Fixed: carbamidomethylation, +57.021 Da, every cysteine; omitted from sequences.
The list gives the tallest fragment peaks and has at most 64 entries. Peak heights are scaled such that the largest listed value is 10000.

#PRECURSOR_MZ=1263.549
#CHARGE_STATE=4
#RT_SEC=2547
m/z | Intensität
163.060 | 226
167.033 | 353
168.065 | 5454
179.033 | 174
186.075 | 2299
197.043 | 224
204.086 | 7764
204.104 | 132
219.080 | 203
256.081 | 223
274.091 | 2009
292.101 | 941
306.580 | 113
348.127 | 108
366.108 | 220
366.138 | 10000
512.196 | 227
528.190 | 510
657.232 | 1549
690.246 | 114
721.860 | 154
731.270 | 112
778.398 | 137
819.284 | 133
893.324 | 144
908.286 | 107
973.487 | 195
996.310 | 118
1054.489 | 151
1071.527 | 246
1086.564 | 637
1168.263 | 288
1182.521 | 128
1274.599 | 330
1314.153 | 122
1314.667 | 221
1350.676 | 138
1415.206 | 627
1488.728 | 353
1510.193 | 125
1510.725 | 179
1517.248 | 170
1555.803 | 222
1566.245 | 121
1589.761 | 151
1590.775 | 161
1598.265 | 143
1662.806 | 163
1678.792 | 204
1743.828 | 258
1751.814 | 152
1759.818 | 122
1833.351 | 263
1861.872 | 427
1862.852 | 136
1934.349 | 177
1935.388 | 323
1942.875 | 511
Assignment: M[Oxidation]ATPLLMQALPMGALPQGPMQN[Glycan:HexNAc5Hex6Fuc1NeuAc1]ATK
Match probability: 90%
PTMs: oxidation on M1 and an N-glycan of composition HexNAc5Hex6Fuc1NeuAc1 on N22 | Chemical formula: C206H344N36O100S4 | Theoretical neutral mass: 5050.1822 Da | Cleavages seen: 5 of 24 | Neutral mass: 5050.167 Da | Order not shown by the fragments: M1-A2, T3-A9, P11-M12, G13-L15, P16-K25
Explained peaks: [(1071.527, "y10"), (219.080, "b2"), (973.487, "b9"), (1086.564, "b10"), (1314.667, "b12"), (1555.803, "b15"), (1054.489, "y10-NH3"), (168.065, "ox HexNAc-2H2O"), (186.075, "ox HexNAc-H2O"), (204.086, "ox HexNAc"), (274.091, "ox NeuAc-H2O"), (292.101, "ox NeuAc"), (366.138, "ox HexHexNAc"), (512.196, "ox HexHexNAcFuc"), (528.190, "ox Hex2HexNAc"), (657.232, "ox HexHexNAcNeuAc"), (1415.206, "Y1^2"), (1589.761, "Y2+Fuc^2"), (1678.792, "Y4^2"), (1759.818, "Y5^2")]

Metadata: Protein cleavage by trypsin. Ions fragmented via HCD.